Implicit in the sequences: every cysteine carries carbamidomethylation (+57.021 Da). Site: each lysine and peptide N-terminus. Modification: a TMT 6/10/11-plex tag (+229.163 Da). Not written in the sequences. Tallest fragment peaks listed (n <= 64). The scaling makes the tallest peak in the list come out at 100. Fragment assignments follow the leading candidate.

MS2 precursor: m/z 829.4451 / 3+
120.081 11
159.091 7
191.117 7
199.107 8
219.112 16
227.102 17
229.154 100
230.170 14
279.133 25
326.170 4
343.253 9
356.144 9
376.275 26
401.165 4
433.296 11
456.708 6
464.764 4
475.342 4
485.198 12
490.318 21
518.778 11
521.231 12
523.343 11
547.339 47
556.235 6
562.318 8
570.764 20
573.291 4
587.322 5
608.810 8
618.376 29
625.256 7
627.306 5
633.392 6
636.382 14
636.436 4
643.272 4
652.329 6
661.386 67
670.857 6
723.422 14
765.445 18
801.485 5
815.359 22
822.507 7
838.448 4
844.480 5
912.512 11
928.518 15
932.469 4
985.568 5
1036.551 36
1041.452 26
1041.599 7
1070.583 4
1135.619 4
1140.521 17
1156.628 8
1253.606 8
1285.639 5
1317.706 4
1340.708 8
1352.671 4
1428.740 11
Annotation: 376.275 is y1+; 433.296 is y2+; 490.318 is y3+; 547.339 is y4+; 618.376 is y5+; 765.445 is y6+; 912.512 is y7+; 1070.583 is y9+; 562.318 is b3+; 661.386 is b4+; 1285.639 is b11-H2O+; 633.392 is a4+; 485.198 is PGTND internal; 556.235 is PGTNDA internal; 120.081 is F immonium; 230.170 is whole tag
Peptide: AFNVPGTNDASLSAFFAGGGK (very high, 99%)
Modifications: only the fixed ones
Formula: C107[13C]8H174N26[15N]2O33
Calculated monoisotopic mass: 2485.3007 Da
Precursor error: +5.1 ppm
Explained intensity: 35%
Bond coverage: 10 of 20
Measured neutral mass: 2485.313 Da
Order not fixed by the main ion series: A1-N3, P5-L12, S13-A14

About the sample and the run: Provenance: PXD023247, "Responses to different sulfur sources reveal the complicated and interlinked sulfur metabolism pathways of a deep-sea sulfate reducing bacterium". Material from Oceanidesulfovibrio marinus was analysed. Experimental condition: run type: fraction series; strain: CS1; material: cells. Protease for the digest: trypsin. Acquisition: HCD on Q Exactive Plus.